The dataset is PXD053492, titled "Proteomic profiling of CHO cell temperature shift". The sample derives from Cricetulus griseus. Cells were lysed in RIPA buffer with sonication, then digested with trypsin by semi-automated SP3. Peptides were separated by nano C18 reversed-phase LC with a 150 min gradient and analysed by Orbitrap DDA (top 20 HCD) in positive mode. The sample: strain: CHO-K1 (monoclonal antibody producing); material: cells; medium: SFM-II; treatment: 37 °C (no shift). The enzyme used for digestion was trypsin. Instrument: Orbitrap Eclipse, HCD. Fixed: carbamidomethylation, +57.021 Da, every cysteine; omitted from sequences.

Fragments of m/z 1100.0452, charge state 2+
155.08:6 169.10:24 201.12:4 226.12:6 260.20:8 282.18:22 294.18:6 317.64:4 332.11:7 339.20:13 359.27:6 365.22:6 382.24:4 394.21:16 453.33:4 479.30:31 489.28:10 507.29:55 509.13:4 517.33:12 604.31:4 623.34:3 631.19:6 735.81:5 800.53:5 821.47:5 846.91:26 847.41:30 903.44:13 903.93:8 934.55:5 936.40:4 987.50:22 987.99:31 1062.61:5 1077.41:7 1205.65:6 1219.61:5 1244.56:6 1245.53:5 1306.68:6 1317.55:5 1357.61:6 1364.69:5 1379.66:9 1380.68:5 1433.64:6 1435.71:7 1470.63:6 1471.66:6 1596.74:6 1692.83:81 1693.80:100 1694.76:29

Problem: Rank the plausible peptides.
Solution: {"GPAPALPCEEDFDALVSAVIK": "secure"}

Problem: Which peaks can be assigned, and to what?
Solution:
* 155.08 = b_2
* 226.12 = b_3
* 260.20 = y_2
* 282.18 = PAL internal
* 359.27 = y_3
* 394.21 = b_5
* 479.30 = a_6
* 489.28 = b_6-H2O
* 507.29 = b_6
* 517.33 = y_5
* 800.53 = y_8
* 846.91 = y_15(2+)
* 847.41 = y_15(2+) iso1
* 903.44 = y_16(2+)
* 987.50 = y_18(2+)
* 1062.61 = y_10
* 1306.68 = y_12
* 1435.71 = y_13
* 1470.63 = b_14
* 1692.83 = y_15

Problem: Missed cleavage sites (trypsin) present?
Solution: The peptide contains none.